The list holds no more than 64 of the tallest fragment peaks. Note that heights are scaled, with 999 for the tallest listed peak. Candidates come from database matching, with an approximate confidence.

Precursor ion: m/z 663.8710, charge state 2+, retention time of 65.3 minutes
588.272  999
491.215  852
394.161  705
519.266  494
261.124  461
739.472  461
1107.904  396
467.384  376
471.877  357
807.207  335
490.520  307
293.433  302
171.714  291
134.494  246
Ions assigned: [(394.161, "y3"), (491.215, "y4"), (588.272, "y5"), (739.472, "b7"), (261.124, "int(PY)")]
Top candidate: LKVLDGIPPPYD, high
Mods: none | Chemical formula: C63H99N13O18 | Precursor error: +3.3 ppm | Intensity explained: 53% | Backbone bonds with an ion: 3 of 11 | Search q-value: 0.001 | Precursor neutral mass: 1325.727 Da

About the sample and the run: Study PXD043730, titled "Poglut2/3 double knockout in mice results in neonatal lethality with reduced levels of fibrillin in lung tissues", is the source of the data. Species of origin: Mus musculus. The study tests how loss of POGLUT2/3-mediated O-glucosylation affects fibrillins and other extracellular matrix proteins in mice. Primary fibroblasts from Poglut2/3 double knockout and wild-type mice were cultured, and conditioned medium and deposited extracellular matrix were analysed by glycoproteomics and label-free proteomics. Protein cleavage by trypsin. Instrument used: Q Exactive. Fragmentation used: HCD.